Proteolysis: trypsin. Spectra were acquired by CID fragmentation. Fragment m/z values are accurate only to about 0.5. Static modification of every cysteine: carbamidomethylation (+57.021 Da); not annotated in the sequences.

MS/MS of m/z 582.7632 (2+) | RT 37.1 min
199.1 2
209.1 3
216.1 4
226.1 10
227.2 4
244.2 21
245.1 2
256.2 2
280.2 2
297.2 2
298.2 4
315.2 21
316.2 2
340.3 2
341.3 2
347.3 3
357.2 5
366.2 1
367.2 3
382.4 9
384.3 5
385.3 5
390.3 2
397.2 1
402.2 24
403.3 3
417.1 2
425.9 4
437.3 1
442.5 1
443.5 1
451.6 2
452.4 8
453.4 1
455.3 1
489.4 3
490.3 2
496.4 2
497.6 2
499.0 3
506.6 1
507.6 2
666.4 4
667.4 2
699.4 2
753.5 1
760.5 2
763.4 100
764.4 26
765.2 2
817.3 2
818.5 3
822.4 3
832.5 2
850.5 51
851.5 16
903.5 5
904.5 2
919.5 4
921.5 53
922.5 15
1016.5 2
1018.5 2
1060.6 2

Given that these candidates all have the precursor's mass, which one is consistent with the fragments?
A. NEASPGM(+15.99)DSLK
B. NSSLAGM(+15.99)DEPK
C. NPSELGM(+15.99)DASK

NEASPGM(+15.99)DSLK, candidate A. Matching the b and y ions to the spectrum gives 13 for A, 6 for B and 1 for C.

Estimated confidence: 99%
Peak assignments: 216.1: a2, 226.1: b2-H2O, 244.2: b2, 298.2: b3-NH3, 315.2: b3, 347.3: y3, 382.4: y7²⁺, 384.3: b4-H2O, 402.2: b4, 403.3: b4+i, 425.9: y8²⁺, 666.4: y6, 667.4: y6+i, 763.4: y7, 764.4: y7+i, 818.5: b8, 850.5: y8, 851.5: y8+i, 903.5: y9-H2O, 921.5: y9, 922.5: y9+i, 1018.5: b10